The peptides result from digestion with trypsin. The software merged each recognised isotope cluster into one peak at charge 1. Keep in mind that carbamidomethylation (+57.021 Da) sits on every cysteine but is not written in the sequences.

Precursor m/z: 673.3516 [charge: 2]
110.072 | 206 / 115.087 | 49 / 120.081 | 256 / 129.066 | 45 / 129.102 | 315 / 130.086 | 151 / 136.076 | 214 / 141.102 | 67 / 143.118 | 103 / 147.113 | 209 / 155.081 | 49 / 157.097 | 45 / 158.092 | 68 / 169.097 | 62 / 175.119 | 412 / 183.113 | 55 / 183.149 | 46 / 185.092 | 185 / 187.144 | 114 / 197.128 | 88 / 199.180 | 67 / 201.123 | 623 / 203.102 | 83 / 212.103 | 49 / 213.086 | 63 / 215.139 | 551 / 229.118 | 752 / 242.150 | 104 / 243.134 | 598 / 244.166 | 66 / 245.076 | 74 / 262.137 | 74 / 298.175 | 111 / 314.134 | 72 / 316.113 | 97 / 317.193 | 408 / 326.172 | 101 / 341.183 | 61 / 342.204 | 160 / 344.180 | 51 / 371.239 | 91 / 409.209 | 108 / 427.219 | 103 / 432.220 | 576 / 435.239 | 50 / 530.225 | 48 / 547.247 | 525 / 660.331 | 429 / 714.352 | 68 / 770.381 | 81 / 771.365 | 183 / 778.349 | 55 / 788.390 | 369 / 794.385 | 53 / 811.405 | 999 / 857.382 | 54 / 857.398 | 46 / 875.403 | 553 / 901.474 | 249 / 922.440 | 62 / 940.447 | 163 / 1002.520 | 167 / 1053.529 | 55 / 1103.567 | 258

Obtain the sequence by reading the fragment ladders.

Taking the precursor at m/z 673.3516 with its charge of 2+, we get a neutral mass of 1344.689 Da.

Here is the y series, read from the C-terminus and starting from water plus a proton (19.018):
y1 175.119: +156.101 = R
y3 317.193: +142.074 = a gap consistent with A + A
y4 432.220: +115.027 = D
y5 547.247: +115.027 = a gap consistent with D
y6 660.331: +113.084 = L/I
y7 788.390: +128.059 = Q
y8 901.474: +113.084 = L/I
y9 1002.520: +101.046 = T
y10 1103.567: +101.047 = T
Last y ion to whole peptide (MH+): 242.13 = tentatively E + L/I, or K + N, order unknown

b ions read from the N-terminal end; the starting point is a proton (1.007):
b2 243.134: +242.127 = tentatively E + L/I, or K + N, order unknown
b3 344.180: +101.046 = T

Together the steps give {242.127}TTLQL{115.027}D{142.074}R, with each open stretch written as its mass. L is written for L/I.

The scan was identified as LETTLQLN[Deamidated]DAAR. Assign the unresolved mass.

The gap of 242.127 is LE, calculated 242.127.
The gap of 115.027 is N[Deamidated], calculated 115.027.
The gap of 142.074 is AA, calculated 142.074.
The whole peptide comes to 1344.689 Da, against 1344.689 measured.

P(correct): 0.99
Fragment annotation: 158.092 (y1-NH3), 175.119 (y1), 185.092 (int(TT-H2O)), 201.123 (int(LN[Deamidated]-CO)), 203.102 (int(TT)), 215.139 (a2), 229.118 (int(LN[Deamidated])), 242.150 (int(LQ)), 243.134 (b2), 317.193 (y3), 326.172 (b3-H2O), 344.180 (b3), 427.219 (b4-H2O), 432.220 (y4), 530.225 (y5-NH3), 547.247 (y5), 660.331 (y6), 770.381 (y7-H2O), 771.365 (y7-NH3), 788.390 (y7), 901.474 (y8), 1002.520 (y9), 1103.567 (y10)